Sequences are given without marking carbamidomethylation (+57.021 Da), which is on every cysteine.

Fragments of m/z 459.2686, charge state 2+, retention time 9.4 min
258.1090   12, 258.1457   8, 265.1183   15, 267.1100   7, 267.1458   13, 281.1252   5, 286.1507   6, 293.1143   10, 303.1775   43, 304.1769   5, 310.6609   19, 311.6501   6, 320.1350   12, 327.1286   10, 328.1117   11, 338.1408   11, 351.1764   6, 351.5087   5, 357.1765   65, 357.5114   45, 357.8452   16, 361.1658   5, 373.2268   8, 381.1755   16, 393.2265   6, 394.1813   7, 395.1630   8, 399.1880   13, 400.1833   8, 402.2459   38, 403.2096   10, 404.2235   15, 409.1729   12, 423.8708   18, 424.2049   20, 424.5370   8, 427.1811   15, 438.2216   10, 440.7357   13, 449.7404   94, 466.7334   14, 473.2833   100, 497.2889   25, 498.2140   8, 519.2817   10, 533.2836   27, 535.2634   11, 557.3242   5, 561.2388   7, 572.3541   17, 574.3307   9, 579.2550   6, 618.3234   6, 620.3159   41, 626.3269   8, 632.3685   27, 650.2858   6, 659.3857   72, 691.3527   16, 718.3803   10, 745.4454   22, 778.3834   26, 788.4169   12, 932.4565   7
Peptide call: TAIIEKDK - good, 90%
Theoretical neutral mass: 916.5229 Da | Precursor error: -0.3 ppm | Explained intensity: 6% | Backbone bonds with an ion: 3 of 7 | Precursor neutral mass: 916.523 Da | Order not shown by the fragments: T1-A2, E5-K8
Fragment assignments: 632.3685: y5; 745.4454: y6; 519.2817: y4; 373.2268: y6²⁺
Further peaks fit a co-eluting peptide: QESVAVAGR [z=2] - 258.1090: b2; 303.1775: y3; 402.2459: y4; 473.2833: y5; 572.3541: y6; 659.3857: y7

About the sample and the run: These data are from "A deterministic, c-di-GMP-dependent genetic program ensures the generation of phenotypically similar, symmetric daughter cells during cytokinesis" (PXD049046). Sample species: Myxococcus xanthus. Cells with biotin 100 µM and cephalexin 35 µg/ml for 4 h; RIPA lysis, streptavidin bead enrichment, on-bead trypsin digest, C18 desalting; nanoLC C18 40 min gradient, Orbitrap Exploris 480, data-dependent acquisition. Sample conditions: material: cells; treatment: biotin 100 µM and cephalexin 35 µg/ml; time: 4 h; medium: 1% CTT liquid medium; extract: streptavidin enrichment of biotinylated proteins, on-bead tryptic digest. The peptides come from proteins digested with trypsin. Instrument: Orbitrap Exploris 480; fragmentation: HCD.